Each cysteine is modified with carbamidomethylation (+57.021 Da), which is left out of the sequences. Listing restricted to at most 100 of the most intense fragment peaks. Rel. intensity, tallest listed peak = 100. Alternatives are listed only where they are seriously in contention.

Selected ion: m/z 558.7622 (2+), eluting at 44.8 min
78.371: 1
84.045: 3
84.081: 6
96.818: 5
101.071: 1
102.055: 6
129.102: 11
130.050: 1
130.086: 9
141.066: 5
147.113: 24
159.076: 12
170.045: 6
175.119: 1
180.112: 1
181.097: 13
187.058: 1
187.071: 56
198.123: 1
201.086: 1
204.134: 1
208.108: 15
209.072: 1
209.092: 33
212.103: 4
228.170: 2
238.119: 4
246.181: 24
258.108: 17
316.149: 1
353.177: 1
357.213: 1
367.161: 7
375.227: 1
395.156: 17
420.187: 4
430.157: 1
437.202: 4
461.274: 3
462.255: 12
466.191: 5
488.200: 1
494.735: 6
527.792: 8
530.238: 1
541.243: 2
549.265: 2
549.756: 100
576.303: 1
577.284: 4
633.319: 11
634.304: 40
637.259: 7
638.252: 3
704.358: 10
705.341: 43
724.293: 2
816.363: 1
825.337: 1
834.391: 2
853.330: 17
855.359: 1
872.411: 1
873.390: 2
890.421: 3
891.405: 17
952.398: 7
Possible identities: {"QPGEAGDSQ[Deamidated]VK": "high"}
Modifications: deamidation on Q9; Precursor mass error: +0.3 ppm; Intensity explained: 83%; Stretches of unproven order: none
Peaks accounted for: y1 = 147.113 | y2 = 246.181 | y3 = 375.227 | y4 = 462.255 | y5 = 577.284 | y6 = 634.304 | y7 = 705.341 | y7²⁺ = 353.177 | y8 = 834.391 | y9 = 891.405 | y10²⁺ = 494.735 | y1-H2O = 129.102 | y1-NH3 = 130.086 | y2-H2O = 228.170 | y3-H2O = 357.213 | y9-H2O = 873.390 | y9-H2O²⁺ = 437.202 | b2-H2O = 208.108 | b2-NH3 = 209.092 | b4-NH3 = 395.156 | b5-NH3 = 466.191 | b7-H2O = 637.259 | b8-H2O = 724.293 | b9-H2O = 853.330 | b10-H2O = 952.398 | a1 = 101.071 | a2 = 198.123 | prec-H2O²⁺ = 549.756 | GE-CO internal = 159.076 | GE internal = 187.071 | EA internal = 201.086 | GEA internal = 258.108 | SQ[Deamidated]V internal = 316.149 | imm. E-H2O = 84.045 | imm. K-NH3 = 84.081 | imm. E = 102.055

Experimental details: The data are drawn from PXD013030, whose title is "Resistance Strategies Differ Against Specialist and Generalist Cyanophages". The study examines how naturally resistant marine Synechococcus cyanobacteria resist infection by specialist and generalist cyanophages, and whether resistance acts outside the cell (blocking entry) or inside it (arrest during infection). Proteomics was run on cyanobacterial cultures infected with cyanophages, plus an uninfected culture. Sample conditions: organism: Synechococcus; treatment: uninfected. Proteolytic enzyme: trypsin. Mass spectrometer: Q Exactive. Fragmentation method: HCD.